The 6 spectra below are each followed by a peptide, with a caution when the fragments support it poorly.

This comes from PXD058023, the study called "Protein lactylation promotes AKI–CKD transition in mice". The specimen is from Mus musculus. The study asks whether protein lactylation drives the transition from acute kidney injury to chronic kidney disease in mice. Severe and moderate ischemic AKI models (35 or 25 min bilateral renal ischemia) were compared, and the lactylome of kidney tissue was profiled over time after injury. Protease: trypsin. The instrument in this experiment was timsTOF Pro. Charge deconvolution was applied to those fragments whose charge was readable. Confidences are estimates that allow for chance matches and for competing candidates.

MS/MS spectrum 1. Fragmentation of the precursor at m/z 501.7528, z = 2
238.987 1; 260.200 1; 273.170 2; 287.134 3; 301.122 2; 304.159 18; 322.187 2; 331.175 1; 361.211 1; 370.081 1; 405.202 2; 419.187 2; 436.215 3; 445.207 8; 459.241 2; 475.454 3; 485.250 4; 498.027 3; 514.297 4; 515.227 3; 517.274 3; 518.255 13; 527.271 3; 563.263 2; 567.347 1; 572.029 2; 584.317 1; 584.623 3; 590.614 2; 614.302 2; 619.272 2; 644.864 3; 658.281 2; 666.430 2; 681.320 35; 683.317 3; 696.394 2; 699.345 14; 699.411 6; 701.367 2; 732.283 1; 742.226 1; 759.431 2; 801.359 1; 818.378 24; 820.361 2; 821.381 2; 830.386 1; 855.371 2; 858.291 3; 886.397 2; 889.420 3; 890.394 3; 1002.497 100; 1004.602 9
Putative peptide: IAHYVDER
Probability: 0.99
Calculated mass: 1001.4930 Da; Precursor error: -2.0 ppm; Protein's organism: Mus musculus; Precursor neutral mass: 1001.491 Da; Order not shown by the fragments: E7-R8
Assigned peaks:
238.987 1 <unknown>; 260.200 1 <unknown>; 273.170 2 <unknown>; 287.134 3 <y2-NH3>; 301.122 2 <unknown>; 304.159 18 <y2>; 322.187 2 <b3>; 331.175 1 <unknown>; 361.211 1 <unknown>; 370.081 1 <unknown>; 405.202 2 <unknown>; 419.187 2 <y3>; 436.215 3 <unknown>; 445.207 8 <y7(2+)>; 459.241 2 <unknown>; 475.454 3 <unknown>; 485.250 4 <b4>; 498.027 3 <unknown>; 514.297 4 <unknown>; 515.227 3 <int. HYVD>; 517.274 3 <unknown>; 518.255 13 <y4>; 527.271 3 <unknown>; 563.263 2 <unknown>; 567.347 1 <unknown>; 572.029 2 <unknown>; 584.317 1 <b5>; 584.623 3 <unknown>; 590.614 2 <unknown>; 614.302 2 <unknown>; 619.272 2 <unknown>; 644.864 3 <unknown>; 658.281 2 <unknown>; 666.430 2 <unknown>; 681.320 35 <y5>; 683.317 3 <unknown>; 696.394 2 <unknown>; 699.345 14 <b6>; 699.411 6 <unknown>; 701.367 2 <unknown>; 732.283 1 <unknown>; 742.226 1 <unknown>; 759.431 2 <unknown>; 801.359 1 <y6-NH3>; 818.378 24 <y6>; 820.361 2 <unknown>; 821.381 2 <unknown>; 830.386 1 <unknown>; 855.371 2 <unknown>; 858.291 3 <unknown>; 886.397 2 <unknown>; 889.420 3 <y7>; 890.394 3 <unknown>; 1002.497 100 <precursor>; 1004.602 9 <unknown>

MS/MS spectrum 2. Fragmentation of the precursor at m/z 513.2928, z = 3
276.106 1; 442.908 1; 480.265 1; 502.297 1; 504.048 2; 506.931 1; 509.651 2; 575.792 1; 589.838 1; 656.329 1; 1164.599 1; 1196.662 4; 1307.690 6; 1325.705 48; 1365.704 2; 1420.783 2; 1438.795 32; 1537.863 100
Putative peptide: VLEGHAEK[+86.0368]EALKK
Probability: 0.30
Precursor neutral mass: 1536.857 Da
Assigned peaks:
276.106 1 <unknown>; 442.908 1 <unknown>; 480.265 1 <y12(3+)>; 502.297 1 <unknown>; 504.048 2 <unknown>; 506.931 1 <unknown>; 509.651 2 <unknown>; 575.792 1 <b10(2+)>; 589.838 1 <y10-H2O(2+)>; 656.329 1 <unknown>; 1164.599 1 <unknown>; 1196.662 4 <y10>; 1307.690 6 <y11-H2O>; 1325.705 48 <y11>; 1365.704 2 <unknown>; 1420.783 2 <y12-H2O>; 1438.795 32 <y12>; 1537.863 100 <precursor>

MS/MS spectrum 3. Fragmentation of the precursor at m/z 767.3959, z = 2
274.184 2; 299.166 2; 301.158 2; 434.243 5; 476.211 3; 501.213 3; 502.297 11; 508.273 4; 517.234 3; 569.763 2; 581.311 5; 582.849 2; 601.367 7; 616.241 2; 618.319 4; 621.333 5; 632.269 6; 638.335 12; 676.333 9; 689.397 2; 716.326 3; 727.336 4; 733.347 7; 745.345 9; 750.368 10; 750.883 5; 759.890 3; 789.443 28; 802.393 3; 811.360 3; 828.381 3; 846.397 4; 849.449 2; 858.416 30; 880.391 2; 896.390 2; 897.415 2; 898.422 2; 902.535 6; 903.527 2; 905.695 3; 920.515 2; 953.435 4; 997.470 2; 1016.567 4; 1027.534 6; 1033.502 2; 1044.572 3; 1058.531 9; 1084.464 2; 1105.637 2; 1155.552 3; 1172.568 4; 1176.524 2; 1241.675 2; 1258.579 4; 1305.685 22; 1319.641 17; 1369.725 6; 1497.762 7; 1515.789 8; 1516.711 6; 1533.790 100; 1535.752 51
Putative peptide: EVAW[+31.9898]NLTSVDLVR
Probability: 0.90
Calculated mass: 1532.7835 Da; Precursor error: -4.1 ppm; Precursor neutral mass: 1532.777 Da; Order not shown by the fragments: E1-V2, A3-W4, D10-L11, V12-R13
Assigned peaks:
274.184 2 <y2>; 299.166 2 <unknown>; 301.158 2 <unknown>; 434.243 5 <unknown>; 476.211 3 <unknown>; 501.213 3 <unknown>; 502.297 11 <y4>; 508.273 4 <unknown>; 517.234 3 <unknown>; 569.763 2 <unknown>; 581.311 5 <unknown>; 582.849 2 <unknown>; 601.367 7 <y5>; 616.241 2 <unknown>; 618.319 4 <unknown>; 621.333 5 <unknown>; 632.269 6 <b5>; 638.335 12 <unknown>; 676.333 9 <unknown>; 689.397 2 <unknown>; 716.326 3 <unknown>; 727.336 4 <b6-H2O>; 733.347 7 <unknown>; 745.345 9 <b6>; 750.368 10 <unknown>; 750.883 5 <unknown>; 759.890 3 <unknown>; 789.443 28 <y7>; 802.393 3 <unknown>; 811.360 3 <unknown>; 828.381 3 <b7-H2O>; 846.397 4 <b7>; 849.449 2 <unknown>; 858.416 30 <unknown>; 880.391 2 <unknown>; 896.390 2 <unknown>; 897.415 2 <unknown>; 898.422 2 <unknown>; 902.535 6 <y8>; 903.527 2 <unknown>; 905.695 3 <unknown>; 920.515 2 <unknown>; 953.435 4 <unknown>; 997.470 2 <unknown>; 1016.567 4 <y9>; 1027.534 6 <unknown>; 1033.502 2 <unknown>; 1044.572 3 <unknown>; 1058.531 9 <unknown>; 1084.464 2 <unknown>; 1105.637 2 <unknown>; 1155.552 3 <unknown>; 1172.568 4 <unknown>; 1176.524 2 <unknown>; 1241.675 2 <unknown>; 1258.579 4 <unknown>; 1305.685 22 <y11>; 1319.641 17 <unknown>; 1369.725 6 <unknown>; 1497.762 7 <unknown>; 1515.789 8 <unknown>; 1516.711 6 <unknown>; 1533.790 100 <precursor>; 1535.752 51 <unknown>

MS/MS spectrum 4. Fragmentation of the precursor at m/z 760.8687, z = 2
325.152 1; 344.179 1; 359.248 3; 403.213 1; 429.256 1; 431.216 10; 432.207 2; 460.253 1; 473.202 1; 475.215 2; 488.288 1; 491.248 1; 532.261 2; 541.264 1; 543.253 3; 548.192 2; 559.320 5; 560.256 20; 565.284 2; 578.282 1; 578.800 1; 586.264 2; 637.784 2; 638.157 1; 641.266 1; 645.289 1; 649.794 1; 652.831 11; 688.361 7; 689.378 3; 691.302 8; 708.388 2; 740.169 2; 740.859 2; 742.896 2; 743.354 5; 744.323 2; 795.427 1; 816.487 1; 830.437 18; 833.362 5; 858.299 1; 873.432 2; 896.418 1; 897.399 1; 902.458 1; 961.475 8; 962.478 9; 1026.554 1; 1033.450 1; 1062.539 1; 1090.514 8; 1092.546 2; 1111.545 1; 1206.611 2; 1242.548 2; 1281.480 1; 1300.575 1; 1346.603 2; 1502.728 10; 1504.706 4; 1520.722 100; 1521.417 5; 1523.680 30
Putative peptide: SEK[+86.0368]EMAAEAEALR
Probability: 0.90
Calculated mass: 1519.7188 Da; Precursor error: +2.6 ppm; Protein's organism: Mus musculus; Precursor neutral mass: 1519.723 Da; Order not shown by the fragments: S1-E2, E10-L12
Assigned peaks:
325.152 1 <unknown>; 344.179 1 <unknown>; 359.248 3 <unknown>; 403.213 1 <a3>; 429.256 1 <unknown>; 431.216 10 <b3>; 432.207 2 <unknown>; 460.253 1 <unknown>; 473.202 1 <b8-NH3(2+)>; 475.215 2 <unknown>; 488.288 1 <y4>; 491.248 1 <unknown>; 532.261 2 <a4>; 541.264 1 <unknown>; 543.253 3 <unknown>; 548.192 2 <unknown>; 559.320 5 <y5>; 560.256 20 <b4>; 565.284 2 <unknown>; 578.282 1 <unknown>; 578.800 1 <unknown>; 586.264 2 <unknown>; 637.784 2 <unknown>; 638.157 1 <unknown>; 641.266 1 <unknown>; 645.289 1 <unknown>; 649.794 1 <unknown>; 652.831 11 <y11(2+)>; 688.361 7 <y6>; 689.378 3 <unknown>; 691.302 8 <b5>; 708.388 2 <unknown>; 740.169 2 <unknown>; 740.859 2 <unknown>; 742.896 2 <unknown>; 743.354 5 <unknown>; 744.323 2 <b6-H2O>; 795.427 1 <unknown>; 816.487 1 <unknown>; 830.437 18 <y8>; 833.362 5 <b7>; 858.299 1 <unknown>; 873.432 2 <unknown>; 896.418 1 <unknown>; 897.399 1 <unknown>; 902.458 1 <unknown>; 961.475 8 <y9>; 962.478 9 <y9 isotope>; 1026.554 1 <unknown>; 1033.450 1 <b9>; 1062.539 1 <unknown>; 1090.514 8 <y10>; 1092.546 2 <unknown>; 1111.545 1 <unknown>; 1206.611 2 <unknown>; 1242.548 2 <unknown>; 1281.480 1 <unknown>; 1300.575 1 <unknown>; 1346.603 2 <b12>; 1502.728 10 <unknown>; 1504.706 4 <unknown>; 1520.722 100 <precursor>; 1521.417 5 <unknown>; 1523.680 30 <unknown>

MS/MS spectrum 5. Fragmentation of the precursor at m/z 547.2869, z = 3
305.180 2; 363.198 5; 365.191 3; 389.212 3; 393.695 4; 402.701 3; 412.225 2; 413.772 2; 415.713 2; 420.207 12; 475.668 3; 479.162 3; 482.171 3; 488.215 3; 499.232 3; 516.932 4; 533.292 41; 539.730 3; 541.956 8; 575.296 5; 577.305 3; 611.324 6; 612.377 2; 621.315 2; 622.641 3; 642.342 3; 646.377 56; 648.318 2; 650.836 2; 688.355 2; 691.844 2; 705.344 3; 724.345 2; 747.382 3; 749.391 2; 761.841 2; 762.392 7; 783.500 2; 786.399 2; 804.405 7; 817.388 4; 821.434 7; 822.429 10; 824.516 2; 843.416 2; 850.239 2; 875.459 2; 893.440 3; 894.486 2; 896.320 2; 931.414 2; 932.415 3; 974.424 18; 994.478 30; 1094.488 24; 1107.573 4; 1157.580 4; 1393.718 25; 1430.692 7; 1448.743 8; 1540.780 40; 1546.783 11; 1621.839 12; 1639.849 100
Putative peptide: VFVHYTGW[+3.9949]LLDGTK
Probability: 0.90
Calculated mass: 1638.8406 Da; Precursor error: -1.0 ppm; Protein's organism: Mus musculus; Precursor neutral mass: 1638.839 Da; Order not shown by the fragments: V3-H4, Y5-T6, G12-K14
Assigned peaks:
305.180 2 <y3>; 363.198 5 <unknown>; 365.191 3 <b6-H2O(2+)>; 389.212 3 <unknown>; 393.695 4 <b7-H2O(2+)>; 402.701 3 <b7(2+)>; 412.225 2 <unknown>; 413.772 2 <unknown>; 415.713 2 <unknown>; 420.207 12 <y4>; 475.668 3 <unknown>; 479.162 3 <unknown>; 482.171 3 <unknown>; 488.215 3 <unknown>; 499.232 3 <unknown>; 516.932 4 <unknown>; 533.292 41 <y5>; 539.730 3 <unknown>; 541.956 8 <unknown>; 575.296 5 <unknown>; 577.305 3 <unknown>; 611.324 6 <unknown>; 612.377 2 <unknown>; 621.315 2 <unknown>; 622.641 3 <unknown>; 642.342 3 <unknown>; 646.377 56 <y6>; 648.318 2 <unknown>; 650.836 2 <unknown>; 688.355 2 <y12-H2O(2+)>; 691.844 2 <unknown>; 705.344 3 <unknown>; 724.345 2 <unknown>; 747.382 3 <b6>; 749.391 2 <unknown>; 761.841 2 <unknown>; 762.392 7 <unknown>; 783.500 2 <unknown>; 786.399 2 <b7-H2O>; 804.405 7 <b7>; 817.388 4 <unknown>; 821.434 7 <unknown>; 822.429 10 <unknown>; 824.516 2 <unknown>; 843.416 2 <unknown>; 850.239 2 <unknown>; 875.459 2 <y8-H2O>; 893.440 3 <unknown>; 894.486 2 <unknown>; 896.320 2 <unknown>; 931.414 2 <unknown>; 932.415 3 <unknown>; 974.424 18 <unknown>; 994.478 30 <b8>; 1094.488 24 <unknown>; 1107.573 4 <b9>; 1157.580 4 <y10>; 1393.718 25 <y12>; 1430.692 7 <unknown>; 1448.743 8 <unknown>; 1540.780 40 <y13>; 1546.783 11 <unknown>; 1621.839 12 <unknown>; 1639.849 100 <precursor>

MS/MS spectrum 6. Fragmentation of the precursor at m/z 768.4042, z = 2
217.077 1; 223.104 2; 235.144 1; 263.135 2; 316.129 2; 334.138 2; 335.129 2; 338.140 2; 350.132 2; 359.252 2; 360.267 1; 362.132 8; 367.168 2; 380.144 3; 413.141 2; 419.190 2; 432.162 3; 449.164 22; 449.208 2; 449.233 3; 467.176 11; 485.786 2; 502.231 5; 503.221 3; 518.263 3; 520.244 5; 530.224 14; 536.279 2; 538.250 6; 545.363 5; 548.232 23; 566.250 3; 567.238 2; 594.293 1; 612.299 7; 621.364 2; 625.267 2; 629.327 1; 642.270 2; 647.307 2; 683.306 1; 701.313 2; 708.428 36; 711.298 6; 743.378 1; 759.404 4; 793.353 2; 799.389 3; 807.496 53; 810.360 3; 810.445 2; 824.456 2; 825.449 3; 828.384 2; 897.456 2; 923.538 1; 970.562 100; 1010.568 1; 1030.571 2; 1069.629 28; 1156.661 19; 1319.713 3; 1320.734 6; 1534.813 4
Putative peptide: ESYSVYVYK[+58.0055]VLK
Probability: 0.65
Precursor neutral mass: 1534.794 Da
Assigned peaks:
217.077 1 <unknown>; 223.104 2 <unknown>; 235.144 1 <unknown>; 263.135 2 <unknown>; 316.129 2 <unknown>; 334.138 2 <unknown>; 335.129 2 <unknown>; 338.140 2 <unknown>; 350.132 2 <unknown>; 359.252 2 <unknown>; 360.267 1 <unknown>; 362.132 8 <b3-H2O>; 367.168 2 <unknown>; 380.144 3 <b3>; 413.141 2 <unknown>; 419.190 2 <unknown>; 432.162 3 <unknown>; 449.164 22 <b4-H2O>; 449.208 2 <unknown>; 449.233 3 <unknown>; 467.176 11 <b4>; 485.786 2 <y7(2+)>; 502.231 5 <unknown>; 503.221 3 <unknown>; 518.263 3 <unknown>; 520.244 5 <unknown>; 530.224 14 <unknown>; 536.279 2 <unknown>; 538.250 6 <a5>; 545.363 5 <y4>; 548.232 23 <b5-H2O>; 566.250 3 <b5>; 567.238 2 <unknown>; 594.293 1 <unknown>; 612.299 7 <int. YVYK[+58.0055]>; 621.364 2 <unknown>; 625.267 2 <unknown>; 629.327 1 <unknown>; 642.270 2 <unknown>; 647.307 2 <unknown>; 683.306 1 <unknown>; 701.313 2 <unknown>; 708.428 36 <y5>; 711.298 6 <b6-H2O>; 743.378 1 <unknown>; 759.404 4 <precursor-H2O(2+)>; 793.353 2 <unknown>; 799.389 3 <unknown>; 807.496 53 <y6>; 810.360 3 <b7-H2O>; 810.445 2 <unknown>; 824.456 2 <unknown>; 825.449 3 <unknown>; 828.384 2 <b7>; 897.456 2 <unknown>; 923.538 1 <unknown>; 970.562 100 <y7>; 1010.568 1 <unknown>; 1030.571 2 <unknown>; 1069.629 28 <y8>; 1156.661 19 <y9>; 1319.713 3 <y10>; 1320.734 6 <unknown>; 1534.813 4 <unknown>